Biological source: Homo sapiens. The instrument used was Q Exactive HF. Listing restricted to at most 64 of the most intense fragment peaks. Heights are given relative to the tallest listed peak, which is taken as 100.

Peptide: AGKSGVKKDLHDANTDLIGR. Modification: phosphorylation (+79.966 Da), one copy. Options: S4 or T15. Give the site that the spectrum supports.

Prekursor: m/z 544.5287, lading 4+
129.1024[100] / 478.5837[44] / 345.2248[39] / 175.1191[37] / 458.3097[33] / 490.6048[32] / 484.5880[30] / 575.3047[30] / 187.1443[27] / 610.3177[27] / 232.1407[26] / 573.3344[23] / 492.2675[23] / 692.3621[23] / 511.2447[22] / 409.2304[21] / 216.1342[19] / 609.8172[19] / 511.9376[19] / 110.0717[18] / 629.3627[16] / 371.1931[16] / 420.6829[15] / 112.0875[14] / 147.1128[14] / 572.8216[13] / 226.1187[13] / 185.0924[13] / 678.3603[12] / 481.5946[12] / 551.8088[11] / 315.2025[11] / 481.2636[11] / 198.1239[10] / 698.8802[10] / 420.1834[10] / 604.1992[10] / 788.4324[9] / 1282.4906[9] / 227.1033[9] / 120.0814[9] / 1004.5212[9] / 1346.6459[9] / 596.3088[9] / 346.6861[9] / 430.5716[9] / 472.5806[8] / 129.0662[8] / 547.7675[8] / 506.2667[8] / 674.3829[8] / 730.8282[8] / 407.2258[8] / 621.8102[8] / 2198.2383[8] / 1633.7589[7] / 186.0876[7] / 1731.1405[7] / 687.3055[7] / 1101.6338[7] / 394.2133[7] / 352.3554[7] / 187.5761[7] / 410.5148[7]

The modification resides on S4; written in full, AGKS(ph)GVKKDLHDANTDLIGR. Ion evidence (y6 at 674.3829 and y7 at 788.4324) fits S4, not T15.

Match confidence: near certain
Peak labels: imm. H at 110.0717; imm. R-NH3 at 112.0875; b3-H2O^2 at 120.0814; b2 at 129.0662; y1 at 175.1191; y2 at 232.1407; y3 at 345.2248; y4 at 458.3097; y10-NH3^2 at 547.7675; y5 at 573.3344; y6 at 674.3829; y7 at 788.4324